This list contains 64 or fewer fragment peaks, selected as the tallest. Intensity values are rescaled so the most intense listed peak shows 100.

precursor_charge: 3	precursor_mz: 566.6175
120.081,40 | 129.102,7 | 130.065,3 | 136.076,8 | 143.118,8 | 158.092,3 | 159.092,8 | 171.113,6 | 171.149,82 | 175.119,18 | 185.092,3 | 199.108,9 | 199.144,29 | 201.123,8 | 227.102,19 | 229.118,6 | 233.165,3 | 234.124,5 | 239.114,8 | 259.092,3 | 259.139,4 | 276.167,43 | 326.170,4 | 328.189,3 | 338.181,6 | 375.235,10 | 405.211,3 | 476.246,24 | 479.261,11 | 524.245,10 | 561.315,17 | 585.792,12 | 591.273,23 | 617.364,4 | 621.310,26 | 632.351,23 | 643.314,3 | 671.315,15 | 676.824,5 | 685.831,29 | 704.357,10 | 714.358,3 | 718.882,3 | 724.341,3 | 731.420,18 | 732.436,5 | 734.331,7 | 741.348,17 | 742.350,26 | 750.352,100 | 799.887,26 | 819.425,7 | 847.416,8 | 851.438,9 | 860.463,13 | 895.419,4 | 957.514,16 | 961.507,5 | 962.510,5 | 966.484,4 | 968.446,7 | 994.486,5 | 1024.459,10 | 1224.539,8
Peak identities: none made
Best match: no peptide assigned
Neutral mass: 1696.831 Da

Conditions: The study's record names Homo sapiens and Mus musculus. Cleaved with trypsin. Acquisition was done on Q Exactive.